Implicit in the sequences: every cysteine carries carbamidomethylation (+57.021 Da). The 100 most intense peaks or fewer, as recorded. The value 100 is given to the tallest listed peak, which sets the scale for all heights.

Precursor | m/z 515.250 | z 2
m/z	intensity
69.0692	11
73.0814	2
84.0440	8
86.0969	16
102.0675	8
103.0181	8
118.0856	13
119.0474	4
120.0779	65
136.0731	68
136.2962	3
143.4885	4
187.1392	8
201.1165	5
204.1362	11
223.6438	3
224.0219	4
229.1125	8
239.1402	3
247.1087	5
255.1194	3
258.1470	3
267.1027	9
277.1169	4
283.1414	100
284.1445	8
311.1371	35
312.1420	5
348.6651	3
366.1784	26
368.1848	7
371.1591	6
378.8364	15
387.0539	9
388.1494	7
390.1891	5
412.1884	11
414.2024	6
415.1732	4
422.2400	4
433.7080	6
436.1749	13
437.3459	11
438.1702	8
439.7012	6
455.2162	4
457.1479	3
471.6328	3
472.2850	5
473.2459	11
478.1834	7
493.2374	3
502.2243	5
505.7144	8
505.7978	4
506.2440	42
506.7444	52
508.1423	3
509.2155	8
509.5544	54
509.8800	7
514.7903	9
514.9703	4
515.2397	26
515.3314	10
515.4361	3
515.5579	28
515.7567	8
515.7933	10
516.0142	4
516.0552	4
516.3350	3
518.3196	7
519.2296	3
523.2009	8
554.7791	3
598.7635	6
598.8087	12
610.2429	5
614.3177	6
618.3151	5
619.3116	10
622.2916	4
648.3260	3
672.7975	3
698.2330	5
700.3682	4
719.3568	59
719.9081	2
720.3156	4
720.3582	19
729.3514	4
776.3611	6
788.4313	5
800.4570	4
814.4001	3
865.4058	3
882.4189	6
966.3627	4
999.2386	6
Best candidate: FYTVENEK 70% / other 30%
Precursor neutral mass: 1028.485 Da
What each peak is: 84.04 -> immonium E-H2O | 120.08 -> immonium F | 136.07 -> immonium Y | 258.15 -> y_2-H2O+ | 283.14 -> a_2+ | 284.14 -> a_2+ isotope | 311.14 -> b_2+ | 312.14 -> b_2+ isotope | 412.19 -> b_3+ | 493.24 -> b_4-H2O+ | 502.22 -> y_4-NH3+ | 506.24 -> parent-H2O++ | 506.74 -> parent-NH3++ | 618.32 -> y_5+ | 622.29 -> b_5-H2O+ | 719.36 -> y_6+ | 720.36 -> y_6+ isotope | 865.41 -> y_7-NH3+ | 882.42 -> y_7+

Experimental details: organism=Haloferax mediterranei ATCC 33500. Sample details: strain: R-4 (ATCC 33500); material: membrane fraction (detergent micelles); genotype: wild type; treatment: anaerobic with 50 mM nitrate (denitrifying); time: 6 days anaerobic incubation; medium: 20% salt water with 0.5% yeast extract; extract: Triton X-100 solubilised membrane proteins; method: reversed-phase peptide LC, positive ESI QTOF, Auto MS/MS. Peptides were produced with trypsin as the protease. The data were collected using CID fragmentation.